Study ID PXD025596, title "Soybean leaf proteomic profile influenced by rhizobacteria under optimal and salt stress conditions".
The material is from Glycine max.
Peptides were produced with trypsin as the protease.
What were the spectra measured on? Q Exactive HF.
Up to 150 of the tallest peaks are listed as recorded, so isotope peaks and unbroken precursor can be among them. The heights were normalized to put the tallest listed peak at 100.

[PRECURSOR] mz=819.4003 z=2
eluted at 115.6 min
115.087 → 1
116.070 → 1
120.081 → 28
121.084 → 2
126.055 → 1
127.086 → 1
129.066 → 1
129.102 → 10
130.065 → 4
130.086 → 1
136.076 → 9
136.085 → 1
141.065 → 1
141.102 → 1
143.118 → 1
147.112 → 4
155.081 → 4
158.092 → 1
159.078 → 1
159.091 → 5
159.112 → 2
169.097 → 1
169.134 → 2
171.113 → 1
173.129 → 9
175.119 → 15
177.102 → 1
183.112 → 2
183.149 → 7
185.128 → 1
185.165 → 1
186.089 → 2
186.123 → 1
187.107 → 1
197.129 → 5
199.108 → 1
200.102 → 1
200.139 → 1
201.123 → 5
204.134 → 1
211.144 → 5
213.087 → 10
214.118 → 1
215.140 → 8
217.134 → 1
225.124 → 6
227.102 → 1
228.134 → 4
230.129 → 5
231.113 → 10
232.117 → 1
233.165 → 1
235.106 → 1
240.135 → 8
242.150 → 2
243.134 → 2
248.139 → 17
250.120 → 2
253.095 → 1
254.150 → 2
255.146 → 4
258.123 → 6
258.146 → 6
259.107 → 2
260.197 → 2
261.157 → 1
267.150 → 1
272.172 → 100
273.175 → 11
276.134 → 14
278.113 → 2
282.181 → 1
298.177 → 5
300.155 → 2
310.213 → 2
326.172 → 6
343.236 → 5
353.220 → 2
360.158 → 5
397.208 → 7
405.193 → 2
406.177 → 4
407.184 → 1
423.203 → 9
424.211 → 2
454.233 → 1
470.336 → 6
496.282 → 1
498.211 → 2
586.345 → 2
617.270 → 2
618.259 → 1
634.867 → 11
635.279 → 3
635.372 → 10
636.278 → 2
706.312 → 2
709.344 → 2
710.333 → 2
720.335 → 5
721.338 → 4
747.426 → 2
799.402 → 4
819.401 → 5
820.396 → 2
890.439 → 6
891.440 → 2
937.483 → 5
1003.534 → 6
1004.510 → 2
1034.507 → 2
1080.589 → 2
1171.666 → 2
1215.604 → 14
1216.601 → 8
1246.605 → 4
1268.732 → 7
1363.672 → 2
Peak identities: 120.081 is imm. F; 121.084 is imm. F 13C; 143.118 is internal AV-28; 158.092 is y1-17; 171.113 is internal AV; 175.119 is y1; 185.128 is internal IA; 213.087 is internal PD; 228.134 is internal AVG; 248.139 is a2; 255.146 is y2-17; 258.123 is b2-18; 259.107 is b2-17; 272.172 is y2; 273.175 is y2 13C; 276.134 is b2; 300.155 is internal DIA; 326.172 is internal PDI; 360.158 is internal FPD; 397.208 is internal PDIA; 405.193 is b3-18; 406.177 is b3-17; 407.184 is b3-17 13C; 423.203 is b3; 617.270 is b5-18; 618.259 is b5-17; 635.279 is b5; 636.278 is b5 13C; 720.335 is y6; 721.338 is y6 13C; 819.401 is p^2; 890.439 is y8; 891.440 is y8 13C; 1003.534 is y9; 1215.604 is y11; 1216.601 is y11 13C
Hits:
#1 QFFPDIAVGFEDPR: 99%
Modified residues: none
Calculated mass: 1636.7886 Da
Backbone bonds with an ion: 7 of 13
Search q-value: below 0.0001